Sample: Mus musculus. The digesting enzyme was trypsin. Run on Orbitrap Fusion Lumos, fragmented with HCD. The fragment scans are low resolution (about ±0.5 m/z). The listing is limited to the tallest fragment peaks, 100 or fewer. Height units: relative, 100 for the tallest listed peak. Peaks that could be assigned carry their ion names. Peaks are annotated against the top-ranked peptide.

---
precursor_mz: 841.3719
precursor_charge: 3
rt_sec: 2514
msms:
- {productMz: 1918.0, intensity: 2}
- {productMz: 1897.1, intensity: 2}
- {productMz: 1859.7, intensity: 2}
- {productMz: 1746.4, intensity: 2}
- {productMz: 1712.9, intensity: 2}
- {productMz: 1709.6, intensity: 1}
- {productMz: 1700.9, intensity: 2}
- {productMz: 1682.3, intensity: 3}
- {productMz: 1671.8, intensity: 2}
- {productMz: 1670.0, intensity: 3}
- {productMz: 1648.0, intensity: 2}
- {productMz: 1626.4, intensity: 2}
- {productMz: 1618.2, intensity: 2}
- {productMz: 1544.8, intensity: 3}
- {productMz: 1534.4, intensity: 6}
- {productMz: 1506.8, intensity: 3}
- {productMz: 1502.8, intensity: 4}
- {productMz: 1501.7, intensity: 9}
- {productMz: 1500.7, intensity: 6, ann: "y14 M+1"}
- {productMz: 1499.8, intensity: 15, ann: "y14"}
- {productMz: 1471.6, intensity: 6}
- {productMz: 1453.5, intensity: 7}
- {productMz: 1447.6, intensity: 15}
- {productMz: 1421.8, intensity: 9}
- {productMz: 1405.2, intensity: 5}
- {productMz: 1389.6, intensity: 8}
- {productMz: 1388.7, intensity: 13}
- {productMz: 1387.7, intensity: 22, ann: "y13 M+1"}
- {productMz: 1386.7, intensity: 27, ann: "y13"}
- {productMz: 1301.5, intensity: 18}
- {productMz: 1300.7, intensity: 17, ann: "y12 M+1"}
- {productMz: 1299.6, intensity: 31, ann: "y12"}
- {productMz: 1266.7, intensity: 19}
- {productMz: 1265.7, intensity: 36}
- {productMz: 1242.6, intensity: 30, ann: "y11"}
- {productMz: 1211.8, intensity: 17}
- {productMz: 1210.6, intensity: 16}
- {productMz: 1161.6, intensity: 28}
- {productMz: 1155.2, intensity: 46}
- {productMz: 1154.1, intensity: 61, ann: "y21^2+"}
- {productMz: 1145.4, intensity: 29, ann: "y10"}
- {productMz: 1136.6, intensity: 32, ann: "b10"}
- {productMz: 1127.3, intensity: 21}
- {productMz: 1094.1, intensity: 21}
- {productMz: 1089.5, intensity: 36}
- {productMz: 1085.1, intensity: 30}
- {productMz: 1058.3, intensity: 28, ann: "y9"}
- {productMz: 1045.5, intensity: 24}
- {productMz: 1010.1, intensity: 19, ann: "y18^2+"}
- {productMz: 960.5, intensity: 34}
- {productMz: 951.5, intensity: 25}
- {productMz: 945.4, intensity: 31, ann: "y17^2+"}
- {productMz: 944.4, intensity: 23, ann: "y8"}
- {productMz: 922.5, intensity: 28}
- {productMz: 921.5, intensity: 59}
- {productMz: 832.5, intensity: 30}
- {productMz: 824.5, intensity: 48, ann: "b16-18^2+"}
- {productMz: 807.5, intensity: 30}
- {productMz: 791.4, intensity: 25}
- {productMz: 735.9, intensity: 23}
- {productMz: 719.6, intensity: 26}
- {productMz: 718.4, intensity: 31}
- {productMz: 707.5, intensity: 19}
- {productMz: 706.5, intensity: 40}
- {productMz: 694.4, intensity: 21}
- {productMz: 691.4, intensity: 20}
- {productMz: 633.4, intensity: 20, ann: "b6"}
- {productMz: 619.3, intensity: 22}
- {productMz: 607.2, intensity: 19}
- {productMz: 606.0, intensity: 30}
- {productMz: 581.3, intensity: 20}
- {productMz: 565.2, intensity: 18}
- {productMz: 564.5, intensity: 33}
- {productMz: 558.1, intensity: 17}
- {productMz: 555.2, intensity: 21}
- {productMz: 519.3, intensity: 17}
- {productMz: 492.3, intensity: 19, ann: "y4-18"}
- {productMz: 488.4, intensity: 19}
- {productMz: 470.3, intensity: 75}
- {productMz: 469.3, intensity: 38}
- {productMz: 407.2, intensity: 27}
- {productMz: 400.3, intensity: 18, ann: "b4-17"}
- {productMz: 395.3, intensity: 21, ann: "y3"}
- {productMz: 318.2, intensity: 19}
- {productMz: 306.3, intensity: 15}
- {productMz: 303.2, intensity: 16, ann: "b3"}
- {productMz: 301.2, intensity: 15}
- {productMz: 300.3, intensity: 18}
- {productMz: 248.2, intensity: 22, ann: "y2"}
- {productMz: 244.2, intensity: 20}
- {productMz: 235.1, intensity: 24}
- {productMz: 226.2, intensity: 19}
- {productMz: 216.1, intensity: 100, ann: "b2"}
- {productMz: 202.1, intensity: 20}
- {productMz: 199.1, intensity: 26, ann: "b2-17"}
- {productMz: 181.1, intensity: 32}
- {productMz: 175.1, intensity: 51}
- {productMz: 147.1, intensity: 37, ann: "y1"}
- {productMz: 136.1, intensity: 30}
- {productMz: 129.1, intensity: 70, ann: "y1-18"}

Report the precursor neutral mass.
Subtract 1.00728 from the m/z and multiply the result by 3: 2521.094 Da.

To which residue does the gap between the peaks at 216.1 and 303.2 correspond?
The residue matching the gap of 87.1 is serine (S), residue mass 87.0.

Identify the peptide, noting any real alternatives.
SQSNSEDFKLSGPSNSSMEDFTK, probability 99%

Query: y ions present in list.
y1, y2, y3, y8, y9, y10, y11, y12, y13, y14, y17, y18 and y21.

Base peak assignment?
For m/z 216.1, the assignment is b2: the first 2 residues (SQ), charge 1+.

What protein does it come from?
RAS protein activator like 2 (Rasal2, E9PW37), residues 961 to 983.